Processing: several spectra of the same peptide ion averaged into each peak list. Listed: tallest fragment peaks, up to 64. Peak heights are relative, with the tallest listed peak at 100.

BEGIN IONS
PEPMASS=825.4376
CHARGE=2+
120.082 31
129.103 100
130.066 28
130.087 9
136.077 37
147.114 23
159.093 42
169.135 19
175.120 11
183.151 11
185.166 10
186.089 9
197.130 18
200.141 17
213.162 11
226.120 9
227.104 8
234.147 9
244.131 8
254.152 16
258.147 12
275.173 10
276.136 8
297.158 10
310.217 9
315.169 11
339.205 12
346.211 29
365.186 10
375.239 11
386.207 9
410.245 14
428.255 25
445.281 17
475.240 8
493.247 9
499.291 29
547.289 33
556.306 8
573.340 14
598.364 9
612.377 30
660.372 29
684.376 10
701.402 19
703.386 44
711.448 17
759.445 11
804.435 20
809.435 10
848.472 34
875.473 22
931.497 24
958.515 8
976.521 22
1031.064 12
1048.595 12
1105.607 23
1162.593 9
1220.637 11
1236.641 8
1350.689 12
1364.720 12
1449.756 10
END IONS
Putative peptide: AIVNM[Oxidation]GSLFQQVAQK
ID confidence: firm, 99%
Other possibilities: none
PTMs: oxidation on M5
Cleavages seen: 9 of 14
Protein match: Chaperone protein Skp (skp, P0AEU7)
Peak assignments: immonium F (120.082), y1-H2O (129.103), y1-NH3 (130.087), y1 (147.114), y2-NH3 (258.147), y2 (275.173), y3 (346.211), y4-NH3 (428.255), y4 (445.281), y5-NH3 (556.306), y5 (573.340), y6-NH3 (684.376), y6 (701.402), y7 (848.472), y9 (1048.595), y10 (1105.607)

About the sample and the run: The sample originates from Escherichia coli. How were the ions fragmented? By HCD.